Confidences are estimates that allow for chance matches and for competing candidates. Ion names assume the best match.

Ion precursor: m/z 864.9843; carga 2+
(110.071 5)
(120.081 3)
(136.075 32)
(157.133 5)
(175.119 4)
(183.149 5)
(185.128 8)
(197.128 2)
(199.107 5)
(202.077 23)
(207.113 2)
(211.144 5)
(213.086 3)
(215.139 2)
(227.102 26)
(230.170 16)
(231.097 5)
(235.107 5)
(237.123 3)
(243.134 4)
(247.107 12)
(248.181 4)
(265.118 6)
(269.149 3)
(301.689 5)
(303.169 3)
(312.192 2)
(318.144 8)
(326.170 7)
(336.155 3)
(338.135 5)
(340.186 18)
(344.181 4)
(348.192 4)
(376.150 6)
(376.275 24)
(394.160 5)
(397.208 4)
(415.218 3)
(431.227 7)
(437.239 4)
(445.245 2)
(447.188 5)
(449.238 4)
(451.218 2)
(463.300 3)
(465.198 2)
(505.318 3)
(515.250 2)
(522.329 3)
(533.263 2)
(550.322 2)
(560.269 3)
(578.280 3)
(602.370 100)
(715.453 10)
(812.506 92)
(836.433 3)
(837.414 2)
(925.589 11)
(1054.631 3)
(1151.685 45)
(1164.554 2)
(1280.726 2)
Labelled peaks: y1 +K(tmt) = 376.28; y2 +E = 505.32; y3 +P = 602.37; y4 +L = 715.45; y5 +P = 812.51; y6 +L = 925.59; y6^2 = 463.30; y7 +E = 1054.63; y8 +P = 1151.69; y9 +E = 1280.73; b2 +LA = 185.13; b3 +Y = 348.19; b4 +T = 449.24; b5 +E = 578.28; b4-H2O = 431.23; b5-H2O = 560.27; a2 = 157.13; internal LP-CO = 183.15; internal EP-CO = 199.11; internal AY-CO = 207.11; internal LP = 211.14; internal TE-H2O = 213.09; internal EL-CO = 215.14; internal EP = 227.10; internal TE = 231.10; internal AY = 235.11; internal YT-CO = 237.12; internal EL = 243.13; internal YT-H2O = 247.11; internal YT = 265.12; internal AYT-H2O = 318.14; internal AYT = 336.16; internal PEL = 340.19; internal YTE-H2O = 376.15; internal YTE = 394.16; internal PELP = 437.24; internal AYTE = 465.20; internal PELPL = 550.32; Y immonium = 136.08; whole tag = 230.17
Proposed peptides:
1. LAYTEPELPLPEK(tmt) (high)
PTMs: a TMT 6/10/11-plex tag on K13
Precursor mass error: -0.5 ppm
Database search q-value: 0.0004

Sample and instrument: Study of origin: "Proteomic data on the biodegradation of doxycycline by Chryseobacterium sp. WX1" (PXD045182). Sample origin: Chryseobacterium sp. P567. Sample details: strain: WX1; material: cells; time: 24 h; medium: doxycycline degradation medium. The proteins underwent trypsin digestion. Fragment spectra were generated by HCD and measured on Orbitrap Exploris 480.